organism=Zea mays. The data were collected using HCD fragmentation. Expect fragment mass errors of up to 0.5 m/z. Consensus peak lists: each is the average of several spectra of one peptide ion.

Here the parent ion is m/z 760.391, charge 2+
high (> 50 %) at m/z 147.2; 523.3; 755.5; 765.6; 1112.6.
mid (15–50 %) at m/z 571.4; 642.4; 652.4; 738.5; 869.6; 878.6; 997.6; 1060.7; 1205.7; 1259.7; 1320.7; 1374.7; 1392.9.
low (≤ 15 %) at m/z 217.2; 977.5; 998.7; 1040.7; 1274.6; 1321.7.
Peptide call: KADQQAILEDFNK, 99%
Mods: none
Matched intensity: 88%
Backbone bonds with an ion: 10 of 12
Order taken from the database: K1-A2
Assigned peaks: {"147.2": "y1", "523.3": "y4", "571.4": "b5", "642.4": "b6", "652.4": "y5", "738.5": "b7-NH3", "755.5": "b7", "765.6": "y6", "878.6": "y7", "997.6": "b9", "998.7": "b9 M+1", "1060.7": "y9-NH3", "1112.6": "b10", "1205.7": "y10", "1259.7": "b11", "1320.7": "y11", "1321.7": "y11 M+1", "1374.7": "y12-NH3"}